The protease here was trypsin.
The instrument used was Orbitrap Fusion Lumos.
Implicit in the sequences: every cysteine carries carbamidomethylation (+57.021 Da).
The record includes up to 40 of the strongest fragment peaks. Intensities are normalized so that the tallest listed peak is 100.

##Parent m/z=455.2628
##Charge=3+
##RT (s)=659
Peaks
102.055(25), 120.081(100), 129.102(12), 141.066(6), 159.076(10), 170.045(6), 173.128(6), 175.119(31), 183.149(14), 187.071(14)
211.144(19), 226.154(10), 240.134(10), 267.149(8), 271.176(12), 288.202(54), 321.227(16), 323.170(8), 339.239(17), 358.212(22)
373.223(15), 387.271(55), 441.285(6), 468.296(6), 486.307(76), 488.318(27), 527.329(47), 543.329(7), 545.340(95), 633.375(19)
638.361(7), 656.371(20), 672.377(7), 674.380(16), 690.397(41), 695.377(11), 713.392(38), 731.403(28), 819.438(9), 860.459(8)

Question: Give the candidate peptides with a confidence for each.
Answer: KPLFFGEGTVLR [firm, 99%]

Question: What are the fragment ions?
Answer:
- 102.055: Imm-E
- 120.081: Imm-F
- 141.066: internal GT-H2O
- 159.076: internal GT
- 175.119: y1
- 183.149: internal PL-CO
- 187.071: internal GE
- 211.144: internal PL
- 226.154: b2
- 271.176: y2-NH3
- 288.202: y2
- 321.227: b3-H2O
- 339.239: b3
- 358.212: internal PLF
- 387.271: y3
- 468.296: b4-H2O
- 486.307: b4
- 488.318: y4
- 527.329: y5-H2O
- 545.340: y5
- 633.375: b5
- 656.371: y6-H2O
- 674.380: y6
- 690.397: b6
- 713.392: y7-H2O
- 731.403: y7
- 819.438: b7
- 860.459: y8-H2O

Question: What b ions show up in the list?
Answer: b2, b3, b4, b5, b6 and b7.